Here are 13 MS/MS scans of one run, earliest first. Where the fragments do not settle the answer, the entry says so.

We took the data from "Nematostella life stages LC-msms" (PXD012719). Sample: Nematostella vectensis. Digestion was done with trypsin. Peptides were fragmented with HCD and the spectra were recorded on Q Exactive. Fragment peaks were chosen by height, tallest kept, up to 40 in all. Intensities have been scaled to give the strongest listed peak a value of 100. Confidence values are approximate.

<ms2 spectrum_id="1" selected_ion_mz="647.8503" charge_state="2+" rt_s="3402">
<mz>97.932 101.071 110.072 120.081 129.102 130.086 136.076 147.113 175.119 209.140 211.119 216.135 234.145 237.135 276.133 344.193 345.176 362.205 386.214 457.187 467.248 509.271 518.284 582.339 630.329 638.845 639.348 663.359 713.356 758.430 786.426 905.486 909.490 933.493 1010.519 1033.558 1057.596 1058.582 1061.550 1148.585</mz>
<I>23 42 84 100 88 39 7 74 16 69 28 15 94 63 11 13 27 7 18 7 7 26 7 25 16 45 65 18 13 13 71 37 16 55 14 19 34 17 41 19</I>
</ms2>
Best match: [Carbamidomethyl]-ARTPVGFFQSK (about even)
Peaks accounted for:
m/z 147.113: y1
m/z 234.145: y2
m/z 362.205: y3
m/z 509.271: y4
m/z 713.356: y6
m/z 909.490: y8
m/z 1010.519: y9
m/z 386.214: b3
m/z 582.339: b5
m/z 639.348: b6
m/z 786.426: b7
m/z 933.493: b8
m/z 467.248: b8^2
m/z 1061.550: b9
m/z 1148.585: b10
m/z 129.102: y1-H2O
m/z 130.086: y1-NH3
m/z 216.135: y2-H2O
m/z 344.193: y3-H2O
m/z 345.176: y3-NH3
m/z 101.071: a1
m/z 758.430: a7
m/z 1033.558: a9
m/z 638.845: p-H2O^2
m/z 276.133: int FQ
m/z 120.081: Imm-F

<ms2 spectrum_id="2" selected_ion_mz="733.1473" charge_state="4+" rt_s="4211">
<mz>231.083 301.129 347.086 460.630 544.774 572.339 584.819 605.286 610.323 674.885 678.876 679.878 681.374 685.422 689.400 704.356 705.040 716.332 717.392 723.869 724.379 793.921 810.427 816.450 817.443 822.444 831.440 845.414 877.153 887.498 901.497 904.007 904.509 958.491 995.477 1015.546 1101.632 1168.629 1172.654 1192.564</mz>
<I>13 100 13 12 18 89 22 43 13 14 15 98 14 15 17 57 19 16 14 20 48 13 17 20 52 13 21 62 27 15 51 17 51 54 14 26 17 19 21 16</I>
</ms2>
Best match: YHGGESLIHKPTSLVHATLAVQGAGLGSK picked at isotope +1 (highly likely)
Explained intensity: 31%; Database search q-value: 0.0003; Protein's organism: Nematostella vectensis
Peaks accounted for:
m/z 717.392: y8
m/z 816.450: y9
m/z 887.498: y10
m/z 1101.632: y12
m/z 1172.654: y13
m/z 904.007: y19^2
m/z 301.129: b2
m/z 610.323: b11^2
m/z 704.356: b13^2
m/z 810.427: b15^2
m/z 681.374: b19^3
m/z 705.040: b20^3
m/z 904.509: y19^2 13C

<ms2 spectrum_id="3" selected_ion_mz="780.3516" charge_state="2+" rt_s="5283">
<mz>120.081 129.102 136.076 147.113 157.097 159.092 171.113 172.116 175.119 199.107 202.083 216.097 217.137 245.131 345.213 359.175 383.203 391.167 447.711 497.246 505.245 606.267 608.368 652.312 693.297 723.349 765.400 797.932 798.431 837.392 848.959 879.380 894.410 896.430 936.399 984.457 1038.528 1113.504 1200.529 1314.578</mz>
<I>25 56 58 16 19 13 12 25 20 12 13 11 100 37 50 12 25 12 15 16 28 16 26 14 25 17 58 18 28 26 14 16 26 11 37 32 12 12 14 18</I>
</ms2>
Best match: MLNSEFNAFC[Carbamidomethyl]PTK picked at isotope +1 (almost certain)
Explained intensity: 50%; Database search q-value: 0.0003; Protein's organism: Nematostella vectensis
Peaks accounted for:
m/z 147.113: y1
m/z 345.213: y3
m/z 505.245: y4
m/z 652.312: y5
m/z 723.349: y6
m/z 837.392: y7
m/z 984.457: y8
m/z 1113.504: y9
m/z 1200.529: y10
m/z 1314.578: y11
m/z 245.131: b2
m/z 359.175: b3
m/z 129.102: y1-H2O
m/z 217.137: a2
m/z 171.113: int PT-CO
m/z 199.107: int PT
m/z 202.083: int NS
m/z 120.081: Imm-F

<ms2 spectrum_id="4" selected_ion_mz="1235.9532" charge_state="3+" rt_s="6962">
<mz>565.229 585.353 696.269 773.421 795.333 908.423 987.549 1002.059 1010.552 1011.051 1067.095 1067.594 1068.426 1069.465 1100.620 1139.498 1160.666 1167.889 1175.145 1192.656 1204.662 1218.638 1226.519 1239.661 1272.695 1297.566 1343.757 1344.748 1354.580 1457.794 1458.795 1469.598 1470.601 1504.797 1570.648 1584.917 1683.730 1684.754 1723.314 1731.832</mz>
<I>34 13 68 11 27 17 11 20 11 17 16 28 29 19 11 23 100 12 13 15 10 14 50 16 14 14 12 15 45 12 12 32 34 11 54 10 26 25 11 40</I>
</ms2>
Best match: LKPAFIRPFGTITAANSSFLTDGASAC[Carbamidomethyl]LVMC[Carbamidomethyl]EEK picked at isotope +3 (more likely than not); else LKPAFIRPFGTITAAN[Deamidated]SSFLTDGASAC[Carbamidomethyl]LVMC[Carbamidomethyl]EEK picked at isotope +2 (less likely)
The extra dalton could be deamidation or an isotope peak.
Protein's organism: Nematostella vectensis
Peaks accounted for for the first candidate:
m/z 565.229: y4
m/z 696.269: y5
m/z 795.333: y6
m/z 908.423: y7
m/z 1139.498: y9
m/z 1226.519: y10
m/z 1297.566: y11
m/z 1354.580: y12
m/z 1469.598: y13
m/z 1570.648: y14
m/z 1683.730: y15
m/z 1584.917: b15
m/z 1010.552: b19^2
m/z 1067.095: b20^2
m/z 1175.145: b22^2
m/z 585.353: int PAFIR
m/z 1011.051: b19^2 13C
m/z 1067.594: b20^2 13C
m/z 1470.601: y13 13C

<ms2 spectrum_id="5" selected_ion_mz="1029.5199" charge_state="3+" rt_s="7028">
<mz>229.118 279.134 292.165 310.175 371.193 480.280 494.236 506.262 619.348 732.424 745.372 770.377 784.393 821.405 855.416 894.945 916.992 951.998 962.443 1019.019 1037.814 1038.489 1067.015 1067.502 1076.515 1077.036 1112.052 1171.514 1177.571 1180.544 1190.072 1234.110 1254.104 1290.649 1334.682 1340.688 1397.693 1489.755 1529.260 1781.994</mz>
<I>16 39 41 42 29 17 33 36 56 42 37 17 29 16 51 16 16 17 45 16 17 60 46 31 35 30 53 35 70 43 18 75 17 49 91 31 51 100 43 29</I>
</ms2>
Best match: YKDVILMADLVDSC[Carbamidomethyl]KPGDEIELTGIYK picked at isotope +1 (highly likely)
Explained intensity: 53%; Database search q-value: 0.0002; Protein's organism: Nematostella vectensis
Peaks accounted for:
m/z 310.175: y2
m/z 480.280: y4
m/z 1334.682: y12
m/z 855.416: y15^2
m/z 1019.019: y18^2
m/z 1076.515: y19^2
m/z 1112.052: y20^2
m/z 1177.571: y21^2
m/z 1234.110: y22^2
m/z 1290.649: y23^2
m/z 1397.693: y25^2
m/z 292.165: b2
m/z 506.262: b4
m/z 619.348: b5
m/z 732.424: b6
m/z 1067.502: y19-H2O^2
m/z 1067.015: b19-NH3^2
m/z 229.118: int DL

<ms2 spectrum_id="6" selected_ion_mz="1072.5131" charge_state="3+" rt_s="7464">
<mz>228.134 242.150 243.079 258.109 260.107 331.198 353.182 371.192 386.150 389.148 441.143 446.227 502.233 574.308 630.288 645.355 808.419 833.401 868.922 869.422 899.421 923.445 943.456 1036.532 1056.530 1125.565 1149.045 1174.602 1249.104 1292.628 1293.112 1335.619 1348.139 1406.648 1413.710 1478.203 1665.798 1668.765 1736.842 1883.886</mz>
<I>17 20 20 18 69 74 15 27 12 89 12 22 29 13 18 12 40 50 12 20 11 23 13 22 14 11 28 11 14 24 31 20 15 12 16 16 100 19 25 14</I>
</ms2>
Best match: MQELQSSIGEVQFAPC[Carbamidomethyl]QMLLDYAKDPSK picked at isotope +2 (almost certain)
Explained intensity: 82%; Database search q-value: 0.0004; Protein's organism: Nematostella vectensis
Peaks accounted for:
m/z 331.198: y3
m/z 446.227: y4
m/z 645.355: y6
m/z 808.419: y7
m/z 923.445: y8
m/z 1036.532: y9
m/z 1665.798: y14
m/z 833.401: y14^2
m/z 1736.842: y15
m/z 868.922: y15^2
m/z 1883.886: y16
m/z 1149.045: y20^2
m/z 1249.104: y22^2
m/z 1292.628: y23^2
m/z 260.107: b2
m/z 389.148: b3
m/z 502.233: b4
m/z 630.288: b5
m/z 1348.139: y24-NH3^2
m/z 243.079: b2-NH3
m/z 899.421: b8-H2O
m/z 228.134: int VQ
m/z 242.150: int LQ
m/z 258.109: int QE
m/z 353.182: int QEL-H2O
m/z 371.192: int QEL
m/z 386.150: int PC[Carbamidomethyl]Q
m/z 869.422: y15^2 13C

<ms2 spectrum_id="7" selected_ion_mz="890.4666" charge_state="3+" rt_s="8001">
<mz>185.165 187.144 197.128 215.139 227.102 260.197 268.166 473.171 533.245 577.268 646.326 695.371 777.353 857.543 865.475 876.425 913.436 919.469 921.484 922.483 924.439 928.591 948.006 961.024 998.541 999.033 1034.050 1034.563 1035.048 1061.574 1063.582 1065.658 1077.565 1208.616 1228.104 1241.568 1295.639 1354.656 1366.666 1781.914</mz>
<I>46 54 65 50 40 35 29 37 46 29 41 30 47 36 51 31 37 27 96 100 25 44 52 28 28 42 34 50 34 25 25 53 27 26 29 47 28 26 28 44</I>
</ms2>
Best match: LTAGGNSATLPEMDMIHATAALAAVIK picked at isotope +2 (highly likely); else LTAGGN[Deamidated]SATLPEMDMIHATAALAAVIK picked at isotope +1 (less likely)
The extra dalton could be deamidation or an isotope peak.
Explained intensity: 36%; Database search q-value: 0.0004; Protein's organism: Nematostella vectensis
Peaks accounted for for the first candidate:
m/z 260.197: y2
m/z 857.543: y9
m/z 928.591: y10
m/z 1065.658: y11
m/z 1781.914: y17
m/z 948.006: y18^2
m/z 998.541: y19^2
m/z 1034.050: y20^2
m/z 1077.565: y21^2
m/z 215.139: b2
m/z 197.128: b2-H2O
m/z 268.166: b3-H2O
m/z 187.144: a2
m/z 473.171: int PEMD

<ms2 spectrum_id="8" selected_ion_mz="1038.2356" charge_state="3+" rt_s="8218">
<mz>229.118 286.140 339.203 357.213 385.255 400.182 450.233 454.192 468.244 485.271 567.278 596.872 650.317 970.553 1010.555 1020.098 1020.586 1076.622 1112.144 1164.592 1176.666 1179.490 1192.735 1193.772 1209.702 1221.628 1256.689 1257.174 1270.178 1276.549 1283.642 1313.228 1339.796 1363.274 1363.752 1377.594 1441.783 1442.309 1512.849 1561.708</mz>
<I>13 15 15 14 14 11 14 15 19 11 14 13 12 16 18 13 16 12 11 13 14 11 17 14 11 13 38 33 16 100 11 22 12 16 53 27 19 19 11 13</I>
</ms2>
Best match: EVGVTLC[Carbamidomethyl]EALVLADKGDFPGAVELLKPIR picked at isotope +3 (about even)
Peaks accounted for:
m/z 385.255: y3
m/z 1192.735: y11
m/z 596.872: y11^2
m/z 1339.796: y12
m/z 229.118: b2
m/z 286.140: b3
m/z 468.244: b5-H2O

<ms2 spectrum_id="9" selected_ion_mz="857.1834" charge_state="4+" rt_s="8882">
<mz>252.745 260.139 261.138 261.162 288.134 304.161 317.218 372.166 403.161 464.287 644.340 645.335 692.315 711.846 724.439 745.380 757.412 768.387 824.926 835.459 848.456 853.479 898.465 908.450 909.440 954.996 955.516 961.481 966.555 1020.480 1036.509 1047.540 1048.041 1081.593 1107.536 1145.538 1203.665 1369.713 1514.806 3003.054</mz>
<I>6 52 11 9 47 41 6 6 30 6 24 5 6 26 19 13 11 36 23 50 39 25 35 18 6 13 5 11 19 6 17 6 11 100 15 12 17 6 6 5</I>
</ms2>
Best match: LLTALNEC[Carbamidomethyl]TEWGQIFILDSLAQYTPKDER picked at isotope +1 (highly likely)
Explained intensity: 38%; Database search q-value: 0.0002; Protein's organism: Nematostella vectensis
Peaks accounted for:
m/z 304.161: y2
m/z 644.340: y5
m/z 745.380: y6
m/z 908.450: y7
m/z 1036.509: y8
m/z 1107.536: y9
m/z 711.846: y12^2
m/z 768.387: y13^2
m/z 824.926: y14^2
m/z 898.465: y15^2
m/z 954.996: y16^2
m/z 1047.540: y18^2
m/z 1145.538: b10
m/z 645.335: y11-H2O^2
m/z 372.166: int WGQ
m/z 1048.041: y18^2 13C

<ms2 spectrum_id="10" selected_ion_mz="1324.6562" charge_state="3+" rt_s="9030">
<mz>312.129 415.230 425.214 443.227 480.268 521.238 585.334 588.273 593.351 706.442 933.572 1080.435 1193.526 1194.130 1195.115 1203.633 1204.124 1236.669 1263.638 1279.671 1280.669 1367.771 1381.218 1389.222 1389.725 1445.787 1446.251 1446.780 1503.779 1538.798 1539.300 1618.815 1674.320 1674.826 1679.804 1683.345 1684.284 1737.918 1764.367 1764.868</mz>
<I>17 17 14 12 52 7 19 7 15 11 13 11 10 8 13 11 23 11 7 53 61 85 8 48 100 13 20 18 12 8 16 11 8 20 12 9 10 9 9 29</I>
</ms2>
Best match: SAGGGIYQC[Carbamidomethyl]ADIPFFEIGSVYHEYYLVNLLLPAHR picked at isotope +2 (about even); else SAGGGIYQC[Carbamidomethyl]ADIPFFEIGSVYHEYYLVN[Deamidated]LLLPAHR picked at isotope +1 (less likely)
The extra dalton could be deamidation or an isotope peak.
Peaks accounted for for the first candidate:
m/z 480.268: y4
m/z 593.351: y5
m/z 706.442: y6
m/z 933.572: y8
m/z 1737.918: y14
m/z 1389.222: y23^2
m/z 1445.787: y24^2
m/z 1538.798: y26^2
m/z 1618.815: y27^2
m/z 1764.367: y29^2
m/z 443.227: b6
m/z 1080.435: b11
m/z 1193.526: b12
m/z 1674.320: y28-NH3^2
m/z 312.129: b5-H2O
m/z 425.214: b6-H2O
m/z 588.273: b7-H2O
m/z 415.230: a6
m/z 521.238: int PFFE
m/z 1389.725: y23^2 13C
m/z 1539.300: y26^2 13C
m/z 1674.826: y28-NH3^2 13C
m/z 1764.868: y29^2 13C

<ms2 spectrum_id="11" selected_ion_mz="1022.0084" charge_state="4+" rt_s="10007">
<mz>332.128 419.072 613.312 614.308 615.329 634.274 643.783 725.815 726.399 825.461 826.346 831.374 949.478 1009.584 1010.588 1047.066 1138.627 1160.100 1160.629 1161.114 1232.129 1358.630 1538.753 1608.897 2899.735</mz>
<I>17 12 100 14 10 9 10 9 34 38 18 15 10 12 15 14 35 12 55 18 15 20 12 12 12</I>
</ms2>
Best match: AMEVDERPTEQYSDIGGLDQQIQELVEAIVLPMTHK picked at isotope +2 (more likely than not)
Peaks accounted for:
m/z 613.312: y5
m/z 726.399: y6
m/z 825.461: y7
m/z 1009.584: y9
m/z 1138.627: y10
m/z 1160.100: y21^2
m/z 332.128: b3
m/z 831.374: b7
m/z 643.783: b11^2
m/z 826.346: b14^2
m/z 1010.588: y9 13C

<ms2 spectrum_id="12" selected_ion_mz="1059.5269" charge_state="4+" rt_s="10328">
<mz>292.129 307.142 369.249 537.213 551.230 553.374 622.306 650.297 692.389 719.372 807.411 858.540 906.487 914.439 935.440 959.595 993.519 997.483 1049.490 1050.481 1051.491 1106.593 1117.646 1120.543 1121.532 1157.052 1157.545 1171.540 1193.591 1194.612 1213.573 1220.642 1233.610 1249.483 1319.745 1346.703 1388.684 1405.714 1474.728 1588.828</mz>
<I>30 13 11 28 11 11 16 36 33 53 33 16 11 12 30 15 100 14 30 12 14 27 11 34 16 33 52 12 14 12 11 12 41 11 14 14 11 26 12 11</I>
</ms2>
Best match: GYALVEYETFKEAQSALEALNGAEMLGQNISVDWAFIR picked at isotope +1 (about even); else GYALVEYETFKEAQSALEALN[Deamidated]GAEMLGQNISVDWAFIR (less likely)
The extra dalton could be deamidation or an isotope peak.
Peaks accounted for for the first candidate:
m/z 692.389: y5
m/z 807.411: y6
m/z 906.487: y7
m/z 993.519: y8
m/z 1106.593: y9
m/z 1220.642: y10
m/z 1405.714: y12
m/z 292.129: b3
m/z 1388.684: y12-NH3

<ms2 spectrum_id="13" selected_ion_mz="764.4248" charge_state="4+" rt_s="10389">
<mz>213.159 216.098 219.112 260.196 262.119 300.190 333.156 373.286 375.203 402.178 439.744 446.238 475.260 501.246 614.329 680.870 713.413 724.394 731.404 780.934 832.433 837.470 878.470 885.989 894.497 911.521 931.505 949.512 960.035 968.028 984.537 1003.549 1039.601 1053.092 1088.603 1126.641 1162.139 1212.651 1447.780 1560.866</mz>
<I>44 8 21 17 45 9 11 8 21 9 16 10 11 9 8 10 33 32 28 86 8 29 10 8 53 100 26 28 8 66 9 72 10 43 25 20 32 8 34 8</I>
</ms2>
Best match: VLSAGFGVFAVAFNIISSFSKPTPNEILK picked at isotope +1 (almost certain)
Explained intensity: 92%; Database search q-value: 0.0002; Protein's organism: Nematostella vectensis
Peaks accounted for:
m/z 260.196: y2
m/z 373.286: y3
m/z 713.413: y6
m/z 911.521: y8
m/z 1039.601: y9
m/z 1126.641: y10
m/z 680.870: y12^2
m/z 1447.780: y13
m/z 724.394: y13^2
m/z 1560.866: y14
m/z 780.934: y14^2
m/z 837.470: y15^2
m/z 894.497: y16^2
m/z 968.028: y17^2
m/z 1003.549: y18^2
m/z 1053.092: y19^2
m/z 1088.603: y20^2
m/z 1162.139: y21^2
m/z 213.159: b2
m/z 300.190: b3
m/z 731.404: b8
m/z 878.470: b9
m/z 949.512: b10
m/z 885.989: y16-NH3^2
m/z 614.329: b7-H2O
m/z 931.505: b10-H2O
m/z 216.098: int SAG
m/z 219.112: int FA
m/z 262.119: int FN
m/z 333.156: int AFN
m/z 375.203: int FNI
m/z 446.238: int AFNI